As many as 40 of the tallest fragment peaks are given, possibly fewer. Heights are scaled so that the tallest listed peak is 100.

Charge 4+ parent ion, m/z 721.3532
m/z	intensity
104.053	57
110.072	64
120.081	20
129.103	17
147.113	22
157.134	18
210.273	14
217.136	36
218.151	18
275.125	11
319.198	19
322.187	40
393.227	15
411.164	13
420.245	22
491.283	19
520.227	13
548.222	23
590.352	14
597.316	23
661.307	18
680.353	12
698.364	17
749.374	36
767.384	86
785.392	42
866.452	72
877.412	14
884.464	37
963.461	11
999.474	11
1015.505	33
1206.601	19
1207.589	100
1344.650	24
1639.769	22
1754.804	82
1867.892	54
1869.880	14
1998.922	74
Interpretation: AIHAGFTSVMIDASHHPFEENVATTAK as its M+1 isotope [85%]; AIHAGFTSVMIDASHHPFEEN(deam)VATTAK [5%]
The 1 Da shift has two readings: isotope or deamidation.
Molecular formula: C127H193N35O40S | Theoretical neutral mass: 2880.3865 Da | Taxon: Bacillus subtilis | Residues whose order the peaks leave open: A1-H3, G5-F6, D12-H16, P17-N21
Annotated peaks for the leading candidate: 104.05 (immonium M) | 110.07 (immonium H) | 120.08 (immonium F) | 129.10 (y1-H2O) | 147.11 (y1) | 157.13 (a2) | 218.15 (y2) | 275.13 (int(HH)) | 319.20 (y3) | 322.19 (b3) | 393.23 (b4) | 411.16 (int(DASH)) | 420.25 (y4) | 491.28 (y5) | 590.35 (y6) | 597.32 (b6) | 680.35 (b7-H2O) | 698.36 (b7) | 767.38 (b8-H2O) | 785.39 (b8) | 866.45 (b9-H2O) | 877.41 (y16++) | 884.46 (b9) | 999.47 (y18++) | 1015.51 (b10) | 1206.60 (y11) | 1207.59 (y22-H2O++)

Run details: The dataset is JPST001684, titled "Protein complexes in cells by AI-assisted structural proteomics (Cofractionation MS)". Organism of origin: Bacillus subtilis subsp. subtilis str. 168. Sample details: strain: 168. Digestion enzyme: trypsin. MS/MS acquired on Q Exactive.